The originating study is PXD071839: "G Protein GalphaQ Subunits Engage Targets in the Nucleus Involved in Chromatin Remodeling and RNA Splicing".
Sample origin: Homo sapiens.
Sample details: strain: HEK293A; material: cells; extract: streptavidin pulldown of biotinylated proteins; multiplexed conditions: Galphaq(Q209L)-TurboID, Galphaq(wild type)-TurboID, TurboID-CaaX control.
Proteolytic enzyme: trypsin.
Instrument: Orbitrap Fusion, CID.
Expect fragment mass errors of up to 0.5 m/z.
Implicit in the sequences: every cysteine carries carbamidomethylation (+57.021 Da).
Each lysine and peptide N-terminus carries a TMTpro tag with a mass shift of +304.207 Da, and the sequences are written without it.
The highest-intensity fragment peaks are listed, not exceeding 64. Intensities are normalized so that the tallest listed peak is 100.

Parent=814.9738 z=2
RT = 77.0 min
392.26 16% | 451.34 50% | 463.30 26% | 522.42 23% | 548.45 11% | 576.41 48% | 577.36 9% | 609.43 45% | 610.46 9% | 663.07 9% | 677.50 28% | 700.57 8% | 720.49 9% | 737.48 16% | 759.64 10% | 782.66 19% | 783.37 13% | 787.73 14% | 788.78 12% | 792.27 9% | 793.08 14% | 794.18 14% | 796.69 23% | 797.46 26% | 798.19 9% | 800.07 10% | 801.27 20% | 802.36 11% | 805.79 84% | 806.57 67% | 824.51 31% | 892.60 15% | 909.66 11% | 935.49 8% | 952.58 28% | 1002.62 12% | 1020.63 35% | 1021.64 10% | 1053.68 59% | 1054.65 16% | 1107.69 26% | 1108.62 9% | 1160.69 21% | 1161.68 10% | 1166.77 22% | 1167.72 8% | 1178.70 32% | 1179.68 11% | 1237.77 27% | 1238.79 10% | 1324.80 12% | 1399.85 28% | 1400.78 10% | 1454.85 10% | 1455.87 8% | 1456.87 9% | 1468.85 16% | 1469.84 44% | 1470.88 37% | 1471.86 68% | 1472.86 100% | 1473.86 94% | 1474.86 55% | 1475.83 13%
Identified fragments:
| m/z | ion |
|---|---|
| 392.26 | b1 |
| 451.34 | y1 |
| 463.30 | b2 |
| 522.42 | y2 |
| 548.45 | a3 |
| 576.41 | b3 |
| 577.36 | b3 iso1 |
| 609.43 | y3 |
| 610.46 | y3 iso1 |
| 677.50 | b4 |
| 720.49 | y4-NH3 |
| 737.48 | y4 |
| 805.79 | precursor-H2O²⁺ |
| 824.51 | y5 |
| 892.60 | b6 |
| 935.49 | y6-NH3 |
| 952.58 | y6 |
| 1002.62 | b7-H2O |
| 1020.63 | b7 |
| 1021.64 | b7 iso1 |
| 1053.68 | y7 |
| 1054.65 | y7 iso1 |
| 1107.69 | b8 |
| 1108.62 | b8 iso1 |
| 1160.69 | b9-H2O |
| 1166.77 | y8 |
| 1167.72 | y8 iso1 |
| 1178.70 | b9 |
| 1179.68 | b9 iso1 |
| 1237.77 | y9 |
| 1238.79 | y9 iso1 |
Candidate: SALTQSQSAK
Conf.: very strong, 99%
Modified residues: only the fixed ones; Monoisotopic mass: 1627.9390 Da; Mass error: -3.7 ppm; Intensity explained: 48%; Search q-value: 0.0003; Protein match: BRCA2-interacting transcriptional repressor EMSY (EMSY, Q7Z589); Species: Homo sapiens; Residues the ladder does not order: none